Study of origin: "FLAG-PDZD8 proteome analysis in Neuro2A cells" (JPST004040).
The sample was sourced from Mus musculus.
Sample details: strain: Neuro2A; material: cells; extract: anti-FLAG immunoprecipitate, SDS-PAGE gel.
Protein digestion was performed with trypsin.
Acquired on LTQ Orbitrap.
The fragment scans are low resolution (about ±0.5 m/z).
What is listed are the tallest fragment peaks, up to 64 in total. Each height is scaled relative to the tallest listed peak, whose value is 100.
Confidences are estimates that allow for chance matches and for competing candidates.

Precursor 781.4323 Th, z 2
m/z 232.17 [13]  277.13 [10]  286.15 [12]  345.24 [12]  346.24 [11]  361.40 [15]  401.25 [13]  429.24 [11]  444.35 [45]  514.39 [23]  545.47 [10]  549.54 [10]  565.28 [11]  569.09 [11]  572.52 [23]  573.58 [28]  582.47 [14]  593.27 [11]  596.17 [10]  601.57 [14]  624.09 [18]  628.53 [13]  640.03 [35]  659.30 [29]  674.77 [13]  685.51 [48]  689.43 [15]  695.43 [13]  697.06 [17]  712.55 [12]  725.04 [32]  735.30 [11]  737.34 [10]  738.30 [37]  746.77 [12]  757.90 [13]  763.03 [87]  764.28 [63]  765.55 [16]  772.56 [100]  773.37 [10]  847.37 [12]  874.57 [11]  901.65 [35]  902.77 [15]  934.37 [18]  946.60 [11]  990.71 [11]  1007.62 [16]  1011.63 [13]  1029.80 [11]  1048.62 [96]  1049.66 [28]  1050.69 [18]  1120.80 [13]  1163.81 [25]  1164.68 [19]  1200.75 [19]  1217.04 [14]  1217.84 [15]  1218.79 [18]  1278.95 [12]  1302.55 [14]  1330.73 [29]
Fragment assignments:
232.17,y2
345.24,y3
444.35,y4
514.39,b5
572.52,y5
582.47,y10^2+
640.03,y11^2+
685.51,y6
725.04,y13^2+
901.65,y8
902.77,y8 iso1
1048.62,y9
1049.66,y9 iso1
1163.81,y10
1164.68,y10 iso1
1200.75,b11-NH3
1330.73,b12
Rank 1: LGLDDFESLKVIGR, 99%
Monoisotopic mass: 1560.8512 Da
Share of listed intensity explained: 37%
Cleavages seen: 10 of 13
Species: Mus musculus
Precursor neutral mass: 1560.850 Da